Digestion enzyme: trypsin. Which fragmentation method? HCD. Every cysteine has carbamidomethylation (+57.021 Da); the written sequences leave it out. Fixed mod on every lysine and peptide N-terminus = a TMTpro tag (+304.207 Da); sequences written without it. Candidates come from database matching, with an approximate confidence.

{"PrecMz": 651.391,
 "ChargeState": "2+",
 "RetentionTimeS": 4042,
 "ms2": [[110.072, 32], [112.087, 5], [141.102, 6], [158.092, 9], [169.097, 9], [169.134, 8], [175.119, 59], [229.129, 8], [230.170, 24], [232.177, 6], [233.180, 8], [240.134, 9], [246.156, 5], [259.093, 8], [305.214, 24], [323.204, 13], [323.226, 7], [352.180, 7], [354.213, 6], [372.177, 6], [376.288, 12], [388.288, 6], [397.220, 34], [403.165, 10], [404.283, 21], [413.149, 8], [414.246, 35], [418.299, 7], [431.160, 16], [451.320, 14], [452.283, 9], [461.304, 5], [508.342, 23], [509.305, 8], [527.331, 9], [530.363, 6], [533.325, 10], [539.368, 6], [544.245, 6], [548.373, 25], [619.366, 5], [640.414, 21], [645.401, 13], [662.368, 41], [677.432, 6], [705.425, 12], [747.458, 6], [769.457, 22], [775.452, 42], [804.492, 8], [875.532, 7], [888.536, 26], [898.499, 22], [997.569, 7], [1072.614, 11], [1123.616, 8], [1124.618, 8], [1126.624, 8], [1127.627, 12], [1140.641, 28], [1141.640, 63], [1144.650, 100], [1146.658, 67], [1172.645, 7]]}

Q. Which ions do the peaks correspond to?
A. y1+ = 175.119, y2+ = 246.156, y4+ = 414.246, y5+ = 527.331, y6+ = 640.414, y7+ = 769.457, y8+ = 898.499, b1+ = 404.283, b2+ = 533.325, b3+ = 662.368, b4+ = 775.452, b5+ = 888.536, y1-NH3+ = 158.092, y2-NH3+ = 229.129, y4-NH3+ = 397.220, a1+ = 376.288, a4+ = 747.458, int. PAA = 240.134, int. EEI = 372.177, imm(R-NH3) = 112.087, tag ion = 305.214

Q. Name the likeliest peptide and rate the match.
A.
  VEEIIPAAR [almost certain]

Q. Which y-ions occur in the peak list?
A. y1, y2, y4, y5, y6, y7 and y8.

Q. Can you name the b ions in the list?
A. b1, b2, b3, b4 and b5.

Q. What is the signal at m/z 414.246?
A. m/z 414.246 is due to y4+, that is, the last 4 residues (PAAR), charge 1+.

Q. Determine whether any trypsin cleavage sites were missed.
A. No site was missed.